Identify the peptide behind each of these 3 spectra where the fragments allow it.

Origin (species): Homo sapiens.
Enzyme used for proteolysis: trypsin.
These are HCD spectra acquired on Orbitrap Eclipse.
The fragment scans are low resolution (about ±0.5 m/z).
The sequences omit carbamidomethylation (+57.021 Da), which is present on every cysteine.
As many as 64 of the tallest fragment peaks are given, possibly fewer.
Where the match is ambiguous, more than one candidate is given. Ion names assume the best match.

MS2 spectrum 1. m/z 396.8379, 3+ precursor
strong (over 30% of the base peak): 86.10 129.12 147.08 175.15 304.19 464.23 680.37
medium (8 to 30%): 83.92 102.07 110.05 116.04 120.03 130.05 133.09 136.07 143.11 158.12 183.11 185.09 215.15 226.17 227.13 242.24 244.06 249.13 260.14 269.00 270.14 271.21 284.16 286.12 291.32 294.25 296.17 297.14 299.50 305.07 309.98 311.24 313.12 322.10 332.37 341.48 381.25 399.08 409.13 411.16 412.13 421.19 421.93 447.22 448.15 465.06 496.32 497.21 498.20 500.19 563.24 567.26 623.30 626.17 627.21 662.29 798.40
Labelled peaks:
  798.40 b9
  147.08 a2
  175.15 y1 or b2
  244.06 b3-18 or y2-18
  464.23 y9^2+ or b10^2+
Leading candidate: SSSSTSSSSESR [30%] or KDWYSDCSK [25%]

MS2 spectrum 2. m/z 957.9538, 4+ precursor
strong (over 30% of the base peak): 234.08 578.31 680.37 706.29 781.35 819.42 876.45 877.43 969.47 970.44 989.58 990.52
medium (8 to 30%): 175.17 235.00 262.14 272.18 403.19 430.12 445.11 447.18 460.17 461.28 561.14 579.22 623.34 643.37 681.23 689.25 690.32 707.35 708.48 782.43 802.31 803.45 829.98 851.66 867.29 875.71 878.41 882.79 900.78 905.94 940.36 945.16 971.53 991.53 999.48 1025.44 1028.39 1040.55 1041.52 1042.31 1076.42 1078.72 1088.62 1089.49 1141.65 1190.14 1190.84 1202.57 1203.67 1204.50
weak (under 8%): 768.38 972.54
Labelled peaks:
  175.17 y1
  272.18 y2
  403.19 y3
  460.17 y4
  623.34 y5
  680.37 y6
  781.35 y7
  969.47 y9
  1040.55 y10
  262.14 b2
  578.31 b5
  706.29 b6
  819.42 b7
  1076.42 b9
  447.18 b4-17
  689.25 b6-17
  234.08 a2
  579.22 b5 isotope
  681.23 y6 isotope
  707.35 b6 isotope
  782.43 y7 isotope
  1041.52 y10 isotope
Leading candidate: NFSDNQLQEGKNVIGLQMGTN(deam)RGASQAGMTGYGMPR [50%] or NFSDNQLQEGKNVIGLQMGTNRGASQ(deam)AGMTGYGMPR [10%]

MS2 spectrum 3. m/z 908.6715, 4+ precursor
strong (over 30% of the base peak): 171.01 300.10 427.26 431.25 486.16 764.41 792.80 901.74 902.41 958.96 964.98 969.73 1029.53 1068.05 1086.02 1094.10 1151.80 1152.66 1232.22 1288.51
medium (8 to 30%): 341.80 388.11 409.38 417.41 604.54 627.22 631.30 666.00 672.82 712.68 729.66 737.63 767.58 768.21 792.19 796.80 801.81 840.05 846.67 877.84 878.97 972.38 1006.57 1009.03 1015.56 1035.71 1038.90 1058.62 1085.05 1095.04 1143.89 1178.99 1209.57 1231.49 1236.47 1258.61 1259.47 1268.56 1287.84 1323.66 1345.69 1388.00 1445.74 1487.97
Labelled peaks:
  431.25 y4
  631.30 y6
  902.41 y9
  1009.03 y18^2+
  729.66 y20^3+
  768.21 y21^3+
  1288.51 y23^2+
  1388.00 y25^2+
  1035.71 y28^3+
  171.01 b2
  300.10 b3
  1015.56 y10-18
  666.00 y12^2+ or b12^2+
  1029.53 a10 or y28-18^3+
  1068.05 y29^3+ or b29^3+
  1085.05 b20-18^2+ or y20-18^2+
  1094.10 y20^2+ or b20^2+
  1151.80 y21^2+ or b21^2+
  1231.49 y22^2+ or b22^2+
Leading candidate: IGEMPLTDSILCDGLTDAFHN(deam)CHMGITAENVAK [85%]